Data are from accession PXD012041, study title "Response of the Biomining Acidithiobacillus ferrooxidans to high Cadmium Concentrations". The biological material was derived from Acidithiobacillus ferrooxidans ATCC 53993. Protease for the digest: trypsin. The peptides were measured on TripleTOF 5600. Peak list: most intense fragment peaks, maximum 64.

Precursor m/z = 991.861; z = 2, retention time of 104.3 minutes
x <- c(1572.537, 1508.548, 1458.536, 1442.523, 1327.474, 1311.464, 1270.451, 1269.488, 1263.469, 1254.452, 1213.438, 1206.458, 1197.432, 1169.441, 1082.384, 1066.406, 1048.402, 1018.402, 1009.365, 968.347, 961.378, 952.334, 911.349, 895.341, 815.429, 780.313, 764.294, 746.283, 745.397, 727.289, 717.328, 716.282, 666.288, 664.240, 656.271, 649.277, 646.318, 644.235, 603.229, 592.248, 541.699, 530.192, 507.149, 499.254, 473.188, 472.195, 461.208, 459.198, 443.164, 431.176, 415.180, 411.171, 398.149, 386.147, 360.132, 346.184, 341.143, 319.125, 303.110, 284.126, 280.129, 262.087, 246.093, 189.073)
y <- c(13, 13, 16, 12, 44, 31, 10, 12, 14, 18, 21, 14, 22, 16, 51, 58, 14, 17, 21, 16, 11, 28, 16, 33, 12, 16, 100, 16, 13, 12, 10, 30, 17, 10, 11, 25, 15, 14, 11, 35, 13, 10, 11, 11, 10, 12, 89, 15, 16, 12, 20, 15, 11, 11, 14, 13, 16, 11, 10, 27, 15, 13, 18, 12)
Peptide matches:
1. [iTRAQ4plex]-SGGDMGDM[Oxidation]GGGMGGMGGMGGF (0.75)
2. [iTRAQ4plex]-SGGDMGDMGGGM[Oxidation]GGMGGMGGF (0.25)
The doubt is over which residue is modified.
Protein: Chaperonin GroEL (groEL, B5EN19)
Protein's organism: Acidithiobacillus ferrooxidans
Precursor neutral mass: 1981.707 Da
Peak identities for the leading candidate: 280.129 (y3); 411.171 (y4); 346.184 (b3); 461.208 (b4); 592.248 (b5); 649.277 (b6); 764.294 (b7); 911.349 (b8); 968.347 (b9); 1082.384 (b11); 1213.438 (b12); 1270.451 (b13); 1327.474 (b14); 1458.536 (b15); 1572.537 (b17); 746.283 (b7-H2O); 961.378 (b10-CH4SO); 1018.402 (b11-CH4SO); 1206.458 (b13-CH4SO); 1263.469 (b14-CH4SO); 303.110 (int(GGGM))